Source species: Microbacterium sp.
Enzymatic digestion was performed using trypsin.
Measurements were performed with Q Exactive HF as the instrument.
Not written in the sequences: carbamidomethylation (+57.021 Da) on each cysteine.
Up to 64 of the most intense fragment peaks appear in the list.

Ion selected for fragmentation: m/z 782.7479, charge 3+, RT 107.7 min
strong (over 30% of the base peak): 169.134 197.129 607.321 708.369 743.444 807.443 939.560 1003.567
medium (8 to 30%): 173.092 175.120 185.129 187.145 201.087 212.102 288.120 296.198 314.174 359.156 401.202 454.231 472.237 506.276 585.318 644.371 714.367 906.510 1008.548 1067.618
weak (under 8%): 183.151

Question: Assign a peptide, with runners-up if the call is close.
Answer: ASAELLELAESTGAPVVTTLM(+15.99)AR (confidence 0.99)

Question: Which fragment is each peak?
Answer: 169.134: PV-CO internal, 173.092: AE-CO internal, 175.120: y1+, 185.129: LA internal, 197.129: PV internal, 201.087: AE internal, 212.102: b3-H2O+, 288.120: SAE internal, 296.198: PVV internal, 314.174: AEL internal, 359.156: b4+, 401.202: SAEL internal, 454.231: b5-H2O+, 472.237: b5+, 506.276: y4+, 585.318: b6+, 607.321: y5+, 644.371: y6-CH4SO+, 708.369: y6+, 714.367: b7+, 743.444: y7-CH4SO+, 807.443: y7+, 906.510: y8+, 939.560: y9-CH4SO+, 1003.567: y9+, 1067.618: y11-CH4SO+

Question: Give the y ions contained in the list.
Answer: y1, y4, y5, y6, y7, y8 and y9.

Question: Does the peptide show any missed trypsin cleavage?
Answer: None were missed.

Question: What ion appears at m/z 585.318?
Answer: m/z 585.318 is due to b6+, that is, the first 6 residues (ASAELL), charge 1+.